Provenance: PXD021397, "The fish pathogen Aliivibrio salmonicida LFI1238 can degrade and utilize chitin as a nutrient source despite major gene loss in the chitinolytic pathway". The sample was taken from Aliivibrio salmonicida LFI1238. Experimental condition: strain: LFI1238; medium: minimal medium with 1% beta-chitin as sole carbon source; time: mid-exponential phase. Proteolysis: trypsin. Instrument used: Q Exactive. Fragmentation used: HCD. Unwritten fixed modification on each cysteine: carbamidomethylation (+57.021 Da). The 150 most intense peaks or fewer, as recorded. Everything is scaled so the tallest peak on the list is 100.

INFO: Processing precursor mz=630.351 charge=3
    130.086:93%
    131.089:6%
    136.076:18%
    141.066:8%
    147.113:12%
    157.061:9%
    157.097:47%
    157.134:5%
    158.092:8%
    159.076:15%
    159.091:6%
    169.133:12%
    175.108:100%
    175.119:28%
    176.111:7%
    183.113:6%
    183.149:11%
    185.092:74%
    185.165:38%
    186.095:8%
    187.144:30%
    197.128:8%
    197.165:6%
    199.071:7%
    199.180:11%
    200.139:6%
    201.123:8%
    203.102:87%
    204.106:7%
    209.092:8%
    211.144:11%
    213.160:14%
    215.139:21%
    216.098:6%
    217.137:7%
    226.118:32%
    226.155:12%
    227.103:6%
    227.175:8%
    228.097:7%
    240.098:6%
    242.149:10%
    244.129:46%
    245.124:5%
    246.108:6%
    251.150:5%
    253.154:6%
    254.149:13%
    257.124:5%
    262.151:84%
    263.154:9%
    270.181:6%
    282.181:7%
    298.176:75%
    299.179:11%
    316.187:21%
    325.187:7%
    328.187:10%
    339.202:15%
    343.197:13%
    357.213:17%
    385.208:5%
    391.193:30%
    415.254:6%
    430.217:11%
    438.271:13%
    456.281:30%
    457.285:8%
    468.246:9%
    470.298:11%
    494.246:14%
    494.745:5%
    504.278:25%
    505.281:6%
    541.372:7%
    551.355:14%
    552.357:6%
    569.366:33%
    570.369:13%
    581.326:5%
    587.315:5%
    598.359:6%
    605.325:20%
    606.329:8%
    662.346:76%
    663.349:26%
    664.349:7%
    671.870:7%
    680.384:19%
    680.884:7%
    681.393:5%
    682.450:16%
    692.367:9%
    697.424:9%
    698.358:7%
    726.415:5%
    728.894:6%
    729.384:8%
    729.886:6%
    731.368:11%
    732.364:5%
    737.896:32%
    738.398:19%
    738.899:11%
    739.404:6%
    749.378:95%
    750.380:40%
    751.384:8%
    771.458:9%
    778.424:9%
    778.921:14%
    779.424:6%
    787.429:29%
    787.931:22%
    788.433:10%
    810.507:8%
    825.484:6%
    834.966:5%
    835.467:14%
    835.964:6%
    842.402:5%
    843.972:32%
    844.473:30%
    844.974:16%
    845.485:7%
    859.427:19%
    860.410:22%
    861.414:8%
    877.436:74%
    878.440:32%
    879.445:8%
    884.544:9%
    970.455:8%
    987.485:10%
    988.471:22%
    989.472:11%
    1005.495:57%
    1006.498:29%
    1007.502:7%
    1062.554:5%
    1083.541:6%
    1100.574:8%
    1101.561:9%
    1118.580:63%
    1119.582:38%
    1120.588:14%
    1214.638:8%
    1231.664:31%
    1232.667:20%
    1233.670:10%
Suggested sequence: TTLVDKLLQQSGTLESR [0.99]
Modifications: none
Chemical formula: C80H141N23O29
Cleavages seen: 15 of 16
Protein match: Large ribosomal subunit assembly factor BipA (bipA, B6EGQ8)
Protein's organism: Aliivibrio salmonicida
Assigned peaks:
175.12	y1
262.15	y2
391.19	y3
504.28	y4
605.33	y5
662.35	y6
749.38	y7
877.44	y8
1005.50	y9
1118.58	y10
1231.66	y11
680.38	y12++
737.90	y13++
787.43	y14++
843.97	y15++
203.10	b2
316.19	b3
415.25	b4
771.46	b7
884.54	b8
158.09	y1-NH3
245.12	y2-NH3
244.13	y4-NH3++
587.32	y5-H2O
731.37	y7-H2O
859.43	y8-H2O
860.41	y8-NH3
430.22	y8-H2O++
987.49	y9-H2O
988.47	y9-NH3
494.25	y9-H2O++
1100.57	y10-H2O
1101.56	y10-NH3
1214.64	y11-NH3
671.87	y12-NH3++
728.89	y13-H2O++
729.38	y13-NH3++
778.42	y14-H2O++
778.92	y14-NH3++
834.97	y15-H2O++
185.09	b2-H2O
298.18	b3-H2O
175.11	a2
141.07	internal GT-H2O
159.08	internal GT
185.17	internal LV-CO
187.14	internal TL-CO
197.13	internal TL-H2O
199.18	internal LL-CO
213.16	internal LV
215.14	internal TL
216.10	internal QS
227.18	internal LL
228.10	internal SGT-H2O
242.15	internal LQ
246.11	internal SGT
257.12	internal QQ
328.19	internal LVD
343.20	internal VDK
357.21	internal DKL
456.28	internal LVDK
470.30	internal DKLL
176.11	a2 M+1
186.10	b2-H2O M+1
204.11	b2 M+1
263.15	y2 M+1
299.18	b3-H2O M+1
457.29	internal LVDK M+1
494.75	y9-H2O++ M+1
505.28	y4 M+1
606.33	y5 M+1
663.35	y6 M+1
664.35	y6 M+2
680.88	y12++ M+1
729.89	y13-NH3++ M+1
732.36	y7-H2O M+1
738.40	y13++ M+1
738.90	y13++ M+2
739.40	y13++ M+3
750.38	y7 M+1
751.38	y7 M+2
779.42	y14-NH3++ M+1
787.93	y14++ M+1
788.43	y14++ M+2
844.47	y15++ M+1
844.97	y15++ M+2
861.41	y8-NH3 M+1
878.44	y8 M+1
879.45	y8 M+2
989.47	y9-NH3 M+1
1006.50	y9 M+1
1007.50	y9 M+2
1119.58	y10 M+1
1120.59	y10 M+2
1232.67	y11 M+1
1233.67	y11 M+2